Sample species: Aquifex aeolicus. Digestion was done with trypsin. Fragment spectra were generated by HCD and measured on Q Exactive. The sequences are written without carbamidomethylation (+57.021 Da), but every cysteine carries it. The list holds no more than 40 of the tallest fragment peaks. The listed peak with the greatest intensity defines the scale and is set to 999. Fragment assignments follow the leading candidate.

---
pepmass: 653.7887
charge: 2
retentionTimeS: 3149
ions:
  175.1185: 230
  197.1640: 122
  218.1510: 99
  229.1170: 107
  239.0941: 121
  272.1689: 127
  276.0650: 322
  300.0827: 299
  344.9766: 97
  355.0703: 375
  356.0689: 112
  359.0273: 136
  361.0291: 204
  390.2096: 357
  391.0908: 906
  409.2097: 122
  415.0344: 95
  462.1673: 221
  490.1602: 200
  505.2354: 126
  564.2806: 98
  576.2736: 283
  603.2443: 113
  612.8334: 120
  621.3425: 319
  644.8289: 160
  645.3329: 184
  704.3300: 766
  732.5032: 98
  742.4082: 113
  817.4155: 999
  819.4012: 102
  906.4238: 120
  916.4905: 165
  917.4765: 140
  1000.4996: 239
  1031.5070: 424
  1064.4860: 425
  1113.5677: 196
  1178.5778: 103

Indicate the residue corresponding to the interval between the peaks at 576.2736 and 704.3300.
The separation is 128.0564, consistent with glutamine (Q) at residue mass 128.0586.

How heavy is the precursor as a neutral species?
Multiplying (m/z − 1.00728) by 2 gives a neutral mass of 1305.563 Da.

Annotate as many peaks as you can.
m/z 175.1185: y1
m/z 276.0650: b2
m/z 390.2096: y4
m/z 391.0908: b3
m/z 409.2097: y8^2
m/z 462.1673: a4
m/z 490.1602: b4
m/z 505.2354: y5
m/z 576.2736: y6
m/z 603.2443: b5
m/z 704.3300: y7
m/z 817.4155: y8
m/z 916.4905: y9
m/z 1031.5070: y10

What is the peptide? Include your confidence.
DCDVIQADGGTR [very strong]

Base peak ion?
That's y8 at m/z 817.4155, in other words the last 8 residues (IQADGGTR), charge 1+.